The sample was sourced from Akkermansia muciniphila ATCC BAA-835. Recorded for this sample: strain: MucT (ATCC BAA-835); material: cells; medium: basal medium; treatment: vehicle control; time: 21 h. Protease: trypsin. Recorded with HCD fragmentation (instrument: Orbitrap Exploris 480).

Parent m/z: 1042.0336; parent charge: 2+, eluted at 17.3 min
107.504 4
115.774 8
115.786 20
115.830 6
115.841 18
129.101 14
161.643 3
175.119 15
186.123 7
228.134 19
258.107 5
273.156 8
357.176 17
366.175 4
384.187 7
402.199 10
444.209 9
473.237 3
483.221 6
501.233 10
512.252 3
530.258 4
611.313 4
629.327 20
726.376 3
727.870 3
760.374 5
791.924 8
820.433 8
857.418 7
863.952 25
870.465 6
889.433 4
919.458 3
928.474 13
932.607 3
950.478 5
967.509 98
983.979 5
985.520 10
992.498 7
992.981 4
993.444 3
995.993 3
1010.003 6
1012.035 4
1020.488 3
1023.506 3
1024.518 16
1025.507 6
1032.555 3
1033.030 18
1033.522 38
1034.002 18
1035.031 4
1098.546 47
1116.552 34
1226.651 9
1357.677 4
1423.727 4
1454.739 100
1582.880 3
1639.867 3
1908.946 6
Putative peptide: VQESGKPMKMPPLNAYHR, high, 99%
Mods: none; Precursor mass error: +1.1 ppm; Intensity explained: 77%; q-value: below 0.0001; Protein: KH domain-containing protein (CXT95_09190, A0A2N8HZ16); Protein positions: 100-117; Species: Akkermansia muciniphila; Order not fixed by the main ion series: P12-L13, N14-H17
Annotation:
175.12: y1
870.47: y7
967.51: y8
1098.55: y9
1226.65: y10
1357.68: y11
1454.74: y12
727.87: y12++
791.92: y13++
1639.87: y14
820.43: y14++
863.95: y15++
928.47: y16++
992.50: y17++
228.13: b2
357.18: b3
444.21: b4
501.23: b5
629.33: b6
726.38: b7
857.42: b8
985.52: b9
1116.55: b10
1423.73: b13
1908.95: b17
950.48: y8-NH3
919.46: y16-H2O++
983.98: y17-NH3++
483.22: b5-H2O
611.31: b6-H2O
473.24: a5
1033.03: precursor-H2O++
1033.52: precursor-NH3++
186.12: int(GK)
258.11: int(QE)
273.16: int(SGK)
402.20: int(ESGK)